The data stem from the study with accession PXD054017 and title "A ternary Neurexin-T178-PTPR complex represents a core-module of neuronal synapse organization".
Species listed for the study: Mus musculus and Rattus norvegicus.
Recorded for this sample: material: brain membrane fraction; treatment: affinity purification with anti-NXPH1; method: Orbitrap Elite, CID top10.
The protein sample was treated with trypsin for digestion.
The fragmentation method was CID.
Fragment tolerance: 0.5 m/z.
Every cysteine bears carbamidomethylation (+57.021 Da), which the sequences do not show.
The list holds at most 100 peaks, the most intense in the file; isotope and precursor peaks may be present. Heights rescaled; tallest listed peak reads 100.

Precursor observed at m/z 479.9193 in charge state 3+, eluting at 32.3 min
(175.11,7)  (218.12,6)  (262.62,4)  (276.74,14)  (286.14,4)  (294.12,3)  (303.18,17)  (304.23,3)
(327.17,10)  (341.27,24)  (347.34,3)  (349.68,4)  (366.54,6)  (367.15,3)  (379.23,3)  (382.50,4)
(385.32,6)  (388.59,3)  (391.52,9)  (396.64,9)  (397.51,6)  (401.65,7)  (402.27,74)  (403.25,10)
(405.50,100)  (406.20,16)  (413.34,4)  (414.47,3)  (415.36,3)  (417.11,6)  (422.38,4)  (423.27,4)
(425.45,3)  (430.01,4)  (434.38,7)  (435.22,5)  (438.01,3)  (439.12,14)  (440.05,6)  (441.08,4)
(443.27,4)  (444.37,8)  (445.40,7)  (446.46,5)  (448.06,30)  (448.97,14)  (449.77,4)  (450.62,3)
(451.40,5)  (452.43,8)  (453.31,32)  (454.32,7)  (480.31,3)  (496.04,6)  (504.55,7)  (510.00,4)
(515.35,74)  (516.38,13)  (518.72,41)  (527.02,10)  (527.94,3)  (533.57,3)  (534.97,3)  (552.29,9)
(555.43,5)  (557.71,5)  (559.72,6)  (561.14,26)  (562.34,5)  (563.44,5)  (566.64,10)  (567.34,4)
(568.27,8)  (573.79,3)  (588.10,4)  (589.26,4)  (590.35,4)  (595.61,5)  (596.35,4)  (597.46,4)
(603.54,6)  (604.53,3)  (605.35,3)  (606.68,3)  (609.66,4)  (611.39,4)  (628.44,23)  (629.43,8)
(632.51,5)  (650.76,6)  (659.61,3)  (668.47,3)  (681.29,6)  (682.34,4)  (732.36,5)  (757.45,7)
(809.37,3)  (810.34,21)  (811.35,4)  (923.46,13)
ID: HREEEQ(+0.98)LLVQR
Confidence: 99%
Mods: deamidation on Q6
Molecular formula: C60H100N20O21
Share of listed intensity explained: 54%
Backbone bonds with an ion: 8 of 10
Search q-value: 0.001
Measured neutral mass: 1436.736 Da
Order taken from the database: H1-R2
What each peak is: 405.50 b6^2, 402.27 y3, 515.35 y4, 518.72 b8^2, 453.31 b7-H2O^2, 341.27 b5^2, 628.44 y5, 810.34 b6, 303.18 y2, 276.74 b4^2, 516.38 y4+i, 923.46 b7, 403.25 y3+i, 552.29 b4, 396.64 b6-H2O^2, 568.27 b9^2, 629.43 y5+i, 757.45 y6, 175.11 y1, 681.29 b5, 811.35 b6+i, 294.12 b2